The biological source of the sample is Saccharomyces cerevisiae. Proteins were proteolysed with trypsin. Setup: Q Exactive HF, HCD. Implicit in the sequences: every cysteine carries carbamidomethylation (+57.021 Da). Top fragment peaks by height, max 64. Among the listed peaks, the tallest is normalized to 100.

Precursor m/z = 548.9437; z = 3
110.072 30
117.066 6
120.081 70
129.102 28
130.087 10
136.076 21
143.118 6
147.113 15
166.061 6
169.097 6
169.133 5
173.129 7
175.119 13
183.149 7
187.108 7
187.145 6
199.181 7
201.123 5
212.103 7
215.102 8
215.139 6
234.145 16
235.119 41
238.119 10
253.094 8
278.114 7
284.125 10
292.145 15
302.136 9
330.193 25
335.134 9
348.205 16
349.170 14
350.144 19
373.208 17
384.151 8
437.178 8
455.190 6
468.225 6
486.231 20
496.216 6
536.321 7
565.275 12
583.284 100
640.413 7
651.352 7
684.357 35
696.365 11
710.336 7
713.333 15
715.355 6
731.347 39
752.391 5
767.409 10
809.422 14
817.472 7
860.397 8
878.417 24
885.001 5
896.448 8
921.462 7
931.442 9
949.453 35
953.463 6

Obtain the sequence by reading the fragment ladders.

Precursor: m/z 548.9437; charge: 3+; neutral mass: 1643.809 Da.

y ladder as read from the C-terminus, with water plus a proton (19.018) as the base:
y1 147.113: +128.095 = K
y2 234.145: +87.032 = S
y3 349.170: +115.025 = D
y4 486.231: +137.061 = H
y5 583.284: +97.053 = P
y6 696.365: +113.081 = L/I
y7 767.409: +71.044 = A
How far from the last y ion to MH+? 877.41 = a gap of unknown composition

b fragments, read from the N-terminus, starting with one proton (1.007):
b2 235.119: +234.112 = possibly A + Y, or F + S, or H + P
b3 348.205: +113.086 = L/I
b? 731.347: +383.142 = a gap of unknown composition
b? 878.417: +147.070 = F
b? 949.453: +71.036 = A

Together the steps give [234.112]L[383.142]FALPHDSK, with each open stretch written as its mass. L stands for leucine or isoleucine, which have the same mass.

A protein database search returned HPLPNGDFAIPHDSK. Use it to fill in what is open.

Gap 234.112 -> HP (234.112)
Gap 383.142 -> PNGD (383.144)
The whole peptide comes to 1643.806 Da, against 1643.809 measured.

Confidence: 0.99
Matched peaks:
mz,ion
147.113,y(1)
234.145,y(2)
349.170,y(3)
486.231,y(4)
583.284,y(5)
292.145,y(5)++
696.365,y(6)
767.409,y(7)
235.119,b(2)
348.205,b(3)
731.347,b(7)
878.417,b(8)
949.453,b(9)
129.102,y(1)-H2O
130.087,y(1)-NH3
468.225,y(4)-H2O
565.275,y(5)-H2O
330.193,b(3)-H2O
713.333,b(7)-H2O
860.397,b(8)-H2O
931.442,b(9)-H2O
921.462,a(9)
212.103,int PN
253.094,int HD
350.144,int PHD
384.151,int PNGD
437.178,int PHDS
110.072,imm H
120.081,imm F